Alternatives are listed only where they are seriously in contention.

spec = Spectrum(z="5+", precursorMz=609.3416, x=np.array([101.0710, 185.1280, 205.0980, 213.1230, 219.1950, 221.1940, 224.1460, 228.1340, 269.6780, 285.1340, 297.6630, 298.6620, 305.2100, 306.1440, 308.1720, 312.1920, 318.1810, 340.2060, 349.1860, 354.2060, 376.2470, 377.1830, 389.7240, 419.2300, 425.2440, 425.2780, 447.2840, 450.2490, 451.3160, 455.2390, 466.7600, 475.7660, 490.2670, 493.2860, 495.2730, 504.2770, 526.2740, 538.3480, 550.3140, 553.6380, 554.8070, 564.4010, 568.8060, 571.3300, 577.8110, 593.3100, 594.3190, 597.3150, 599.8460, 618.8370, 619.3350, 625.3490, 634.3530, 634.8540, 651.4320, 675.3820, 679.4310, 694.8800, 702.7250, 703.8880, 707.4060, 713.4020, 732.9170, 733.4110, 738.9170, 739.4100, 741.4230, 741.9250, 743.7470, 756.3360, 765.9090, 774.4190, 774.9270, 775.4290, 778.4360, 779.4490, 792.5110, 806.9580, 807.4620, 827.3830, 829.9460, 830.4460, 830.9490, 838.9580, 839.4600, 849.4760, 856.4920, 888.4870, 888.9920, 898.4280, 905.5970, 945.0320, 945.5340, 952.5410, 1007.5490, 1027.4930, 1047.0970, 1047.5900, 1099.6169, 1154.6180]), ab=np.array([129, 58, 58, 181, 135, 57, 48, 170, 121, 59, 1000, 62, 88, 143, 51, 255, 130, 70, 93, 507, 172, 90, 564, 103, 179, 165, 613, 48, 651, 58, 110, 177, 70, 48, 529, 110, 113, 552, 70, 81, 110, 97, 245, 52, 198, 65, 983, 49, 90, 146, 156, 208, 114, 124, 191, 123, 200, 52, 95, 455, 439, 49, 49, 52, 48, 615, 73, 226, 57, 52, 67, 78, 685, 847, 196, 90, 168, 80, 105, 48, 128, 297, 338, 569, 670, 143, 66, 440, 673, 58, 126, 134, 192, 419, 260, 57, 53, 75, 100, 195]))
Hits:
1. (itraq8)-AAM(ox)LAATGFIVQAAGIHFPGM(ox)LSK(itraq8), probability 99%
Calculated mass: 3041.6656 Da | Error: +2.0 ppm | Matched intensity: 66% | Cleavages seen: 20 of 23 | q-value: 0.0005 | Measured neutral mass: 3041.672 Da | Residues whose order the peaks leave open: T7-G8, P19-M21
Assignments: 451.3160 y1 | 538.3480 y2 | 269.6780 y2++ | 651.4320 y3 | 952.5410 y6 | 1099.6169 y7 | 550.3140 y7++ | 618.8370 y8++ | 675.3820 y9++ | 703.8880 y10++ | 739.4100 y11++ | 774.9270 y12++ | 838.9580 y13++ | 888.4870 y14++ | 945.0320 y15++ | 376.2470 b1 | 447.2840 b2 | 594.3190 b3 | 707.4060 b4 | 778.4360 b5 | 849.4760 b6 | 1007.5490 b8 | 1154.6180 b9 | 694.8800 y10-H2O++ | 765.9090 y12-H2O++ | 806.9580 y13-CH4SO++ | 829.9460 y13-H2O++ | 830.4460 y13-NH3++ | 856.4920 y14-CH4SO++ | 185.1280 internal LA | 205.0980 internal GF | 228.1340 internal VQ | 285.1340 internal HF | 306.1440 internal TGF | 308.1720 internal GIH | 318.1810 internal GFI | 377.1830 internal ATGF | 419.2300 internal TGFI | 455.2390 internal GIHF | 495.2730 internal IHFP | 101.0710 imm. Q | 305.2100 whole tag | 619.3350 y8++ isotope | 775.4290 y12++ isotope | 807.4620 y13-CH4SO++ isotope | 830.9490 y13-NH3++ isotope | 839.4600 y13++ isotope | 888.9920 y14++ isotope | 945.5340 y15++ isotope

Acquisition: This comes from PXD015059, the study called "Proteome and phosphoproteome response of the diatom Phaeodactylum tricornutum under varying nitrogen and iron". Sample source (organism): Phaeodactylum tricornutum. Sample details: material: cells. The enzyme used for digestion was trypsin. The measurements were made on LTQ Orbitrap Velos.